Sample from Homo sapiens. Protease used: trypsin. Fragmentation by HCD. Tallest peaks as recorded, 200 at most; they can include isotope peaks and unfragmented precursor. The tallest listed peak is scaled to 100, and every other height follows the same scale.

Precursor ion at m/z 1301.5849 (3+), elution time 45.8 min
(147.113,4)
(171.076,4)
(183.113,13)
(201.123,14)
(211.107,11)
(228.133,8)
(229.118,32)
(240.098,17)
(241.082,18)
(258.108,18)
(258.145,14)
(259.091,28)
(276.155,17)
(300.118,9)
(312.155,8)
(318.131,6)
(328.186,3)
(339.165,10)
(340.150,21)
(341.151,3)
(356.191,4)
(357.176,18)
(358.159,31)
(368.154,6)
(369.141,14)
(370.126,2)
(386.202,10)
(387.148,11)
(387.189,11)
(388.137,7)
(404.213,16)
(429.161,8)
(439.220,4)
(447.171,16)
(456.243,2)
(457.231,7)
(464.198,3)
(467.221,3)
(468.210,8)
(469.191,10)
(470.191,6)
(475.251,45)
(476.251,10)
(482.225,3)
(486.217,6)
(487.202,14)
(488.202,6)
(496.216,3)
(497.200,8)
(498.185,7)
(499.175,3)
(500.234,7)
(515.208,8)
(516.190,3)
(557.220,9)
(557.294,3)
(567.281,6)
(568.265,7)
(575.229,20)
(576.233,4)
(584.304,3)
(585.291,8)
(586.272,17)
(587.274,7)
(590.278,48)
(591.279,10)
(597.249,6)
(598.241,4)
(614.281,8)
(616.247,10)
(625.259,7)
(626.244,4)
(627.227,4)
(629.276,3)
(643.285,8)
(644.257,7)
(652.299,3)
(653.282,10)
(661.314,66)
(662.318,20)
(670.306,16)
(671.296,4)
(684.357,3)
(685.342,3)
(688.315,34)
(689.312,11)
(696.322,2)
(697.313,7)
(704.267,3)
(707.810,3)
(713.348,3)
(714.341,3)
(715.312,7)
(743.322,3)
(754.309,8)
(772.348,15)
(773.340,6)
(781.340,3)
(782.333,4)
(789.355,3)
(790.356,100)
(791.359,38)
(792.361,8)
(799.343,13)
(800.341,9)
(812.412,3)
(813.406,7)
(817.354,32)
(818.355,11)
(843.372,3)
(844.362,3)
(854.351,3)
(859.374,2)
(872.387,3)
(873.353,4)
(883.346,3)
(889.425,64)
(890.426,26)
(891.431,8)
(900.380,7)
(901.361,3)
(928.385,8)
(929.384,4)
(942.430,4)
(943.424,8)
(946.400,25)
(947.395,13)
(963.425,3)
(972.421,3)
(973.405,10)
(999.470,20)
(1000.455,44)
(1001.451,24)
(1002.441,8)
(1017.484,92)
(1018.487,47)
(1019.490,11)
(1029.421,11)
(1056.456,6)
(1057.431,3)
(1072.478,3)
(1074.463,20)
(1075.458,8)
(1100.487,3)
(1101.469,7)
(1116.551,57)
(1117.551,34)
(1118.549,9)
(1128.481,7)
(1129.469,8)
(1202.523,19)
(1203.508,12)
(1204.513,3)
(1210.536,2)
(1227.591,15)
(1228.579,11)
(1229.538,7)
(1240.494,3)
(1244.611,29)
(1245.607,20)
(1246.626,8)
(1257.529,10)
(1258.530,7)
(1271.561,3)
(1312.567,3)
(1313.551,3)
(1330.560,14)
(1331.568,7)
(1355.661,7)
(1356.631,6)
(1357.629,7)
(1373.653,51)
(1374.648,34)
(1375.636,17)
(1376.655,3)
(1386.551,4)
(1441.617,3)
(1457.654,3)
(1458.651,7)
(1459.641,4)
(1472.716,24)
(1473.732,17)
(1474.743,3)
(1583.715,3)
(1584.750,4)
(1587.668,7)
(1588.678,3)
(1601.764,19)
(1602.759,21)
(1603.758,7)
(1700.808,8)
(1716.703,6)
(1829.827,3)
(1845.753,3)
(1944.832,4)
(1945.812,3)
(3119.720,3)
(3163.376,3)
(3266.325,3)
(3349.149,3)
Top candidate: STEEQLEEQQQQEEEVEEVEVEQVQVEADAQEK
Certainty: 99%
Elemental formula: C159H252N42O72 | Explained intensity: 76% | Bonds covered: 27 of 32 | Species: Homo sapiens
Peak annotations: y1 at 147.113; b2-H2O at 171.076; internal EV-CO at 201.123; internal EV-H2O at 211.107; internal QV at 228.133; internal EV at 229.118; internal EQ-H2O at 240.098; internal EE-H2O at 241.082; internal EQ at 258.108; y2-H2O at 258.145; internal EE at 259.091; y2 at 276.155; b3-H2O at 300.118; b3 at 318.131; internal VEV at 328.186; internal VEQ-H2O at 339.165; internal EEV-H2O at 340.150; internal EEV-H2O M+1 at 341.151; internal QVQ at 356.191; internal VEQ at 357.176; internal EEV at 358.159; internal EEQ-H2O at 369.141; internal EEE-H2O at 370.126; y3-H2O at 386.202; internal EEQ at 387.148; y3-NH3 at 387.189; internal EEE at 388.137; y3 at 404.213; b4-H2O at 429.161; b4 at 447.171; internal VEQV at 456.243; internal VEEV at 457.231; y4 at 475.251; y4 M+1 at 476.251; internal EVEQ at 486.217; internal EEEV at 487.202; internal EEEV M+1 at 488.202; y9-H2O 2+ at 500.234; internal EEQQ at 515.208; internal QEEE at 516.190; b5-H2O at 557.220; b5 at 575.229; b5 M+1 at 576.233; y5 at 590.278; y5 M+1 at 591.279; y6 at 661.314; y6 M+1 at 662.318; b6-H2O at 670.306; b6 at 688.315; b6 M+1 at 689.312; y7-H2O at 772.348; y7 at 790.356; y7 M+1 at 791.359; y7 M+2 at 792.361; b7-H2O at 799.343; b7-H2O M+1 at 800.341; b7 at 817.354; b7 M+1 at 818.355; y8 at 889.425; y8 M+1 at 890.426; y8 M+2 at 891.431; b8-H2O at 928.385; b8-H2O M+1 at 929.384; b8 at 946.400; y9-H2O at 999.470; y9-NH3 at 1000.455; y9-NH3 M+1 at 1001.451; y9 at 1017.484; y9 M+1 at 1018.487; y9 M+2 at 1019.490; b9-H2O at 1056.456; b9-NH3 at 1057.431; b9 at 1074.463; b9 M+1 at 1075.458; y10 at 1116.551; y10 M+1 at 1117.551; y10 M+2 at 1118.549; b10 at 1202.523; y11-NH3 at 1227.591; y11 at 1244.611; y11 M+1 at 1245.607; b11-H2O at 1312.567; b11-NH3 at 1313.551; b11 at 1330.560; b11 M+1 at 1331.568; y12-NH3 at 1356.631; y12-NH3 M+1 at 1357.629; y12 at 1373.653; y12 M+1 at 1374.648; b12-NH3 at 1441.617; y13 at 1472.716; y14-NH3 at 1584.750; b13 at 1587.668; b13 M+1 at 1588.678; y14 at 1601.764; y14 M+1 at 1602.759; y14 M+2 at 1603.758; b14 at 1716.703; b15 at 1845.753; b16 at 1944.832